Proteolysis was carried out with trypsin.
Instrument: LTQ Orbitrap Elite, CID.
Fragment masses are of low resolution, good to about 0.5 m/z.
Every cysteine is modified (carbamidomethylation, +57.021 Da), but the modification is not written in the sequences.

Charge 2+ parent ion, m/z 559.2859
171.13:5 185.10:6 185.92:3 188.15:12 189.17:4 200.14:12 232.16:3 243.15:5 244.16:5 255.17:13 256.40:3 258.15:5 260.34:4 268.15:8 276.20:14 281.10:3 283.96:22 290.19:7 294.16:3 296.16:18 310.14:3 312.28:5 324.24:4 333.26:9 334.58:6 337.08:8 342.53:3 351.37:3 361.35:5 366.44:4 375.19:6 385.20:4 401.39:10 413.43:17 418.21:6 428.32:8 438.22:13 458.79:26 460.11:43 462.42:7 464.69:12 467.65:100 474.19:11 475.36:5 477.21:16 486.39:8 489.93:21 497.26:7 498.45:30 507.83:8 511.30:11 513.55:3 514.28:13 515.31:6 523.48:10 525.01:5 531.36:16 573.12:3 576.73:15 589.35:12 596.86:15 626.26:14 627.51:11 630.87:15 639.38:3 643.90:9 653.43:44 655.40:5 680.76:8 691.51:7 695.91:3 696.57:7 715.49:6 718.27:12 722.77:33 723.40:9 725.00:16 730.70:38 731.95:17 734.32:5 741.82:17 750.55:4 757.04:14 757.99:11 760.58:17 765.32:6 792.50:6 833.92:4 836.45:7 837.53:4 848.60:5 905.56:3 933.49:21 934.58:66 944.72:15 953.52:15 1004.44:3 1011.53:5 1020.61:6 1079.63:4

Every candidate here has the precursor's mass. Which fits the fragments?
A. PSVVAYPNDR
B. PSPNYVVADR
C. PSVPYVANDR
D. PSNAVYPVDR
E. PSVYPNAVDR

B - PSPNYVVADR. Number of matched b and y ions: 7 for A, 10 for B, 8 for C, 7 for D and 8 for E.

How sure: near certain
Marked peaks: 185.10 (b2) | 290.19 (y2) | 460.11 (y4) | 467.65 (y8(2+)) | 836.45 (y7) | 837.53 (y7 iso1) | 933.49 (y8) | 1020.61 (y9)